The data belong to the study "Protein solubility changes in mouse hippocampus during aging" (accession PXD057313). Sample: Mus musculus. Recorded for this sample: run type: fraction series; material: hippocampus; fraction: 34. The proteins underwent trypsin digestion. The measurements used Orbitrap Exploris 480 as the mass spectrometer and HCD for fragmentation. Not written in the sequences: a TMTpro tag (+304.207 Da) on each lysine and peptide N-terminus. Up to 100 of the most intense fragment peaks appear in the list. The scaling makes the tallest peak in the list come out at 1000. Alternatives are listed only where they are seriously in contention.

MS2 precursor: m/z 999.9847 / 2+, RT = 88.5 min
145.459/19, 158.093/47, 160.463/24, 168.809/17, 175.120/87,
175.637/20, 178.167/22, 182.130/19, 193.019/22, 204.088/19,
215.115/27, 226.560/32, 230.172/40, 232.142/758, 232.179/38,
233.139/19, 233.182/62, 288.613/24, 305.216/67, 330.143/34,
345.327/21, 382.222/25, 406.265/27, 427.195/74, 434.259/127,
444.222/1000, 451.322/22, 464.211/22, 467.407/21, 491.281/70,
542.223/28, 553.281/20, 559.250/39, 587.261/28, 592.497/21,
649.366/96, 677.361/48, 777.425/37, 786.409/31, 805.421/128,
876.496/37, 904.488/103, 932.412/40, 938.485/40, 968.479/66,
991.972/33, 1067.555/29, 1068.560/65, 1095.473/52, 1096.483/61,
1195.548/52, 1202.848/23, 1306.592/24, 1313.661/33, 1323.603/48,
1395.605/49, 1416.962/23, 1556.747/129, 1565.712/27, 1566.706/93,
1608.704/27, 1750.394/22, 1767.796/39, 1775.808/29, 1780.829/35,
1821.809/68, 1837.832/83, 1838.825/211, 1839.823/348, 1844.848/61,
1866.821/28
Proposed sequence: EGWQVYSSAQDPDGR - 99%
Chemical formula: C80[13C]7H128N22[15N]2O30; Theoretical neutral mass: 1997.9404 Da; Mass error: +7.2 ppm; Matched intensity: 58%; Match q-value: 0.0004; From protein: Noelin-3 (Olfm3, P63056); Protein positions: 50-64; Precursor neutral mass: 1997.955 Da; Order not fixed by the main ion series: S7-Q10, P12-D13
Peak labels:
444.222 → y4
232.142 → y2
805.421 → b4
434.259 → b1
904.488 → b5
649.366 → a3
175.120 → y1
427.195 → y4-17
491.281 → b2
305.216 → tag ion
1096.483 → y10+i
1095.473 → y10
677.361 → b3
158.093 → y1-17
932.412 → y9
559.250 → y5
876.496 → a5
777.425 → a4
330.143 → y3-17
1067.555 → b6
542.223 → y5-17
215.115 → y2-17
1565.712 → y14
406.265 → a1